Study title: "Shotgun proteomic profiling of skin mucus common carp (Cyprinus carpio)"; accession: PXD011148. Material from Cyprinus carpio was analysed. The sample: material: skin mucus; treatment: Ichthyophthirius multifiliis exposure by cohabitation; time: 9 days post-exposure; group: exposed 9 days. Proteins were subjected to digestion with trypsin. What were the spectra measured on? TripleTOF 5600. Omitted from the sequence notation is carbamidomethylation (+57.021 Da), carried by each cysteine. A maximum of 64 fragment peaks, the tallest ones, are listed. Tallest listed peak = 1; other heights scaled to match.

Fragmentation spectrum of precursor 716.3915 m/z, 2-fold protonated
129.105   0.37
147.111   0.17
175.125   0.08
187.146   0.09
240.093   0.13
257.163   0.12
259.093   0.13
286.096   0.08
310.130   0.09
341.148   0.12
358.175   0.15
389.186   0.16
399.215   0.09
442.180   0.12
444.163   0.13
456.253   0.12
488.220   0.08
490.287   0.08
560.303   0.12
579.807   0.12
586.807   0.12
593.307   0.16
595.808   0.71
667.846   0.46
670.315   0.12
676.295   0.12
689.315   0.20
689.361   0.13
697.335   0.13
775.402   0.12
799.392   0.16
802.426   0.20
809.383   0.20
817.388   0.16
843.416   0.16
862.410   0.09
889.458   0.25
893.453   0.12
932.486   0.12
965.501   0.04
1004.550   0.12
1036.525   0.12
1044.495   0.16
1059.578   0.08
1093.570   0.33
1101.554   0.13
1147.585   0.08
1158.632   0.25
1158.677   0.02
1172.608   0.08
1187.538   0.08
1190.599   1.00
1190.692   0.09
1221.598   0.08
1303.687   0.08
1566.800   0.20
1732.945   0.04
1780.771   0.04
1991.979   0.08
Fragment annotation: 147.111 = y1 +K; 560.303 = y6; 802.426 = y8 +IE; 889.458 = y9 +S; 1036.525 = y10 +F; 1190.599 = y12 +PG; 595.808 = y12(2+); 1303.687 = y13 +I; 1172.608 = y12-H2O; 586.807 = y12-H2O(2+); 456.253 = b9-H2O(2+)
Interpretation: KIPGFSIEGEGAVK, probability 0.99
PTMs: none
Molecular formula: C65H106N16O20
Calculated monoisotopic mass: 1430.7769 Da
Mass error: -5.9 ppm
Matched intensity: 32%
Cleavages seen: 7 of 13
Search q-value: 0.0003
From protein: Verrucotoxin subunit beta-like (LOC109101110, A0A9R0B0C7)
Protein positions: 192-205
Taxon: Cyprinus carpio